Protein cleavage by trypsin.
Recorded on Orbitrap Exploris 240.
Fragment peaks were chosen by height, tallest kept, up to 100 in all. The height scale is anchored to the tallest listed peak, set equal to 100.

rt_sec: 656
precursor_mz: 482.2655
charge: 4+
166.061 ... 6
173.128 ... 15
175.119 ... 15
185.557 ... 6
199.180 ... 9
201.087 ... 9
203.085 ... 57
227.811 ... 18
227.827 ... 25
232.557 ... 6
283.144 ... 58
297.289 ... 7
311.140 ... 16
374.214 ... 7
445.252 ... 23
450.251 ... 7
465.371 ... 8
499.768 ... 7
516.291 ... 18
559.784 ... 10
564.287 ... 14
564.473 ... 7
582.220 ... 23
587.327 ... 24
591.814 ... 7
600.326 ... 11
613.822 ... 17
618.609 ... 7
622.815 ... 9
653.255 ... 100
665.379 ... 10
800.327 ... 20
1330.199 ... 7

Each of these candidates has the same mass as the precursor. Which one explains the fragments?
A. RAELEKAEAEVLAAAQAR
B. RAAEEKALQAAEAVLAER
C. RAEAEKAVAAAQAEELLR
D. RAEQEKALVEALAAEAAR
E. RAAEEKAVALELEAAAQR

Result: A, RAELEKAEAEVLAAAQAR. Matched ions (b and y): 9 for A, 1 for B, 1 for C, 1 for D and 4 for E.

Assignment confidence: 99%
Fragment matches: 175.12 [y1 +R], 374.21 [y3 +QA], 445.25 [y4 +A], 516.29 [y5 +A], 587.33 [y6 +A], 600.33 [y12^2], 499.77 [b9^2], 564.29 [b10^2 +E], 613.82 [b11^2 +V], 591.81 [y12-NH3^2]